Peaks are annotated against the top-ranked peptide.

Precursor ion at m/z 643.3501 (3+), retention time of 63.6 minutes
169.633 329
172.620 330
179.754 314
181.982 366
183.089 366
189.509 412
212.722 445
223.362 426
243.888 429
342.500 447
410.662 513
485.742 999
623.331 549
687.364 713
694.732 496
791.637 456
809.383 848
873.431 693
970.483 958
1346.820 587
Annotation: y9++ 485.742; y6 687.364; y8 873.431; y9 970.483
Suggested sequence: FVGLIDTVLPGEPIDQSK
Confidence: low
Other contenders: -
Measured neutral mass: 1927.028 Da

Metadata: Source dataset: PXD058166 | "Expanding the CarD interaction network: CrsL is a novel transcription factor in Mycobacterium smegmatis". The material is from Mycolicibacterium smegmatis. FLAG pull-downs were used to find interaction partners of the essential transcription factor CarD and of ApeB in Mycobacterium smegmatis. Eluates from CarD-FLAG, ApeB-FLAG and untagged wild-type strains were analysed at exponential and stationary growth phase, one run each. The digestion used trypsin. Setup: Orbitrap Fusion Lumos, HCD.